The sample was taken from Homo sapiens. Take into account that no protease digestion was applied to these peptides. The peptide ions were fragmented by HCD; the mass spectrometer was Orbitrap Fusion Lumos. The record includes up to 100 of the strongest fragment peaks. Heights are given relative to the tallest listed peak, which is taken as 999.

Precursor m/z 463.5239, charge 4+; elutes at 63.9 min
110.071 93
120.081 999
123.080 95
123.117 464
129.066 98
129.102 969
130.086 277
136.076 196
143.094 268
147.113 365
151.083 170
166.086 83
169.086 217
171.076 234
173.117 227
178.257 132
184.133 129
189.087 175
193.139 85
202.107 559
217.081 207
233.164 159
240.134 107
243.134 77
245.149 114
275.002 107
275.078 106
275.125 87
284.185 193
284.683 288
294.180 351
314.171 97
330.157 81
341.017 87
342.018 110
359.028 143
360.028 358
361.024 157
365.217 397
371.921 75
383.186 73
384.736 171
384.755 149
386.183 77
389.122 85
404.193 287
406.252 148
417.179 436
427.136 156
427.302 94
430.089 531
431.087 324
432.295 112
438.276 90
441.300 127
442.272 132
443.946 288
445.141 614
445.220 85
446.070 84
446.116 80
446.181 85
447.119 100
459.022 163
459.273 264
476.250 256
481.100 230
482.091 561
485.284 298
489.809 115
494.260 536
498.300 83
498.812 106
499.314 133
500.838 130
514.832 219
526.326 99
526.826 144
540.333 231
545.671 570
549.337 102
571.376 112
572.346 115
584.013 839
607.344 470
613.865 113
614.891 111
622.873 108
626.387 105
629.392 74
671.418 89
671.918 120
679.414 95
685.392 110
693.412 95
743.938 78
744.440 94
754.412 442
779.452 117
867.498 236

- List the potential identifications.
  TDLRIKEKLFLEAFK (confident, 99%)

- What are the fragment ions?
  imm F at 120.081 | y1-H2O at 129.102 | y1-NH3 at 130.086 | y1 at 147.113 | a2 at 189.087 | b2 at 217.081 | y2 at 294.180 | LEA internal at 314.171 | y3 at 365.217 | parent-H2O++++ at 459.022 | parent-H2O++++ 13C at 459.273 | y4-H2O at 476.250 | y4 at 494.260 | y8++ at 498.300 | b9-H2O++ at 540.333 | y13+++ at 545.671 | b9++ at 549.337 | y14+++ at 584.013 | y5 at 607.344 | b10-H2O++ at 613.865 | b10++ at 622.873 | b11++ at 679.414 | b12++ at 743.938 | b12++ 13C at 744.440 | y6 at 754.412 | b13++ at 779.452 | y7 at 867.498